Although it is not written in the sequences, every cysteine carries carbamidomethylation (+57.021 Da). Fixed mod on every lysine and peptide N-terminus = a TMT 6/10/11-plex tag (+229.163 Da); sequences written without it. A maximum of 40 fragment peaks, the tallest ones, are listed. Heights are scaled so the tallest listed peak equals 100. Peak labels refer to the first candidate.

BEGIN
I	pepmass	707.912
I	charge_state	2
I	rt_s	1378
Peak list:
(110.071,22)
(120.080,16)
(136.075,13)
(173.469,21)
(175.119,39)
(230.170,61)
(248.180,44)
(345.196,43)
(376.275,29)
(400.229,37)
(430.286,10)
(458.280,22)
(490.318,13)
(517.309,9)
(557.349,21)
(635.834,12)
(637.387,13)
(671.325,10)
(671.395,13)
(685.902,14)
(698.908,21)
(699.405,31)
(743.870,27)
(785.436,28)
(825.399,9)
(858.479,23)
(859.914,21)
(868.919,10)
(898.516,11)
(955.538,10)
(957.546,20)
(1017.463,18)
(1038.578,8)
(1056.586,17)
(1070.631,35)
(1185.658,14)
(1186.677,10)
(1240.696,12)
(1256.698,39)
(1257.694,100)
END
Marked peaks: {"175.12": "y1", "517.31": "y5", "858.48": "y8", "957.55": "y9", "1070.63": "y10", "345.20": "b1", "458.28": "b2", "557.35": "b3", "671.40": "b4", "785.44": "b5", "898.52": "b6", "955.54": "b7", "1056.59": "b8", "1038.58": "b8-H2O", "430.29": "a2", "698.91": "parent-H2O(2+)", "699.41": "parent-NH3(2+)", "230.17": "cleaved tag"}
Ranking:
#1 DLVNNLGTIAR (99%)
PTMs: only the fixed ones
Molecular formula: C58[13C]4H108N17[15N]O19
Backbone bonds with an ion: 9 of 10
Specificity: one end was not made by the enzyme

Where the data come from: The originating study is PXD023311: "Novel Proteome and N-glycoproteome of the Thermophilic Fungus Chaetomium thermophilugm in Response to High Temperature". Source species: Thermochaetoides thermophila. Digestion enzyme: trypsin. MS instrument: Q Exactive Plus | fragmentation: HCD.